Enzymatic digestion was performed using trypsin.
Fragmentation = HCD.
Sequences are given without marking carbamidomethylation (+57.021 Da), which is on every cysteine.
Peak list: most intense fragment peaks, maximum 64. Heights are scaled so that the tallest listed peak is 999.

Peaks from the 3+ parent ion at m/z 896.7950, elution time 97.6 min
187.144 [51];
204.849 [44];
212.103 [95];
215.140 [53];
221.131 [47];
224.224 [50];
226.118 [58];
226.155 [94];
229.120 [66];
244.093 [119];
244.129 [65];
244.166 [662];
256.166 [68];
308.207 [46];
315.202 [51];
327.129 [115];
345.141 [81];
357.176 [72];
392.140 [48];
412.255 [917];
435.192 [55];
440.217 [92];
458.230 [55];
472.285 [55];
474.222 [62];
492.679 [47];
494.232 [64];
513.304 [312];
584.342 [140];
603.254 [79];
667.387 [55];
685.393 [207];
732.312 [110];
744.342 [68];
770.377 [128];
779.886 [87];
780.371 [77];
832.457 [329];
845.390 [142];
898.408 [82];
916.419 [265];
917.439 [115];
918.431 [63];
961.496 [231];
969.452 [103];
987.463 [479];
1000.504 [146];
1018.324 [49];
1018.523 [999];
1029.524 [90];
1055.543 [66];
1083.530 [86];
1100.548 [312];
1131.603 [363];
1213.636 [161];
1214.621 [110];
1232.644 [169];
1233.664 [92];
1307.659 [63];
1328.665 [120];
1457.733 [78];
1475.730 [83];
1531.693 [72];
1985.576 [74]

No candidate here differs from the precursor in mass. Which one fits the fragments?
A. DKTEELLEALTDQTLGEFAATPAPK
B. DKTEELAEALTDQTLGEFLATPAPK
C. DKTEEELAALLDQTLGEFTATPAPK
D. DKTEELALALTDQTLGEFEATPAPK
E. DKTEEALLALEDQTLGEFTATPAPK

DKTEEELAALLDQTLGEFTATPAPK, option C.

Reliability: 0.99
Annotated peaks: {"int(TL-CO)": 187.144, "int(TL)": 215.140, "b(2)-H2O": 226.118, "y(2)-H2O": 226.155, "int(LD)": 229.120, "int(DQ)": 244.093, "b(2)": 244.129, "y(2)": 244.166, "int(LAA)": 256.166, "y(3)": 315.202, "int(DQT-H2O)": 327.129, "int(DQT)": 345.141, "int(LDQ)": 357.176, "y(4)": 412.255, "b(4)": 474.222, "b(9)++": 494.232, "y(5)": 513.304, "y(6)": 584.342, "b(5)": 603.254, "y(7)-H2O": 667.387, "y(7)": 685.393, "b(6)": 732.312, "b(14)-H2O++": 770.377, "y(8)": 832.457, "b(7)": 845.390, "b(8)-H2O": 898.408, "b(8)": 916.419, "y(9)": 961.496, "b(9)-H2O": 969.452, "b(9)": 987.463, "y(10)-H2O": 1000.504, "y(10)": 1018.523, "b(10)-NH3": 1083.530, "b(10)": 1100.548, "y(11)": 1131.603, "b(11)": 1213.636, "y(12)": 1232.644, "b(12)": 1328.665, "y(14)-H2O": 1457.733, "y(14)": 1475.730}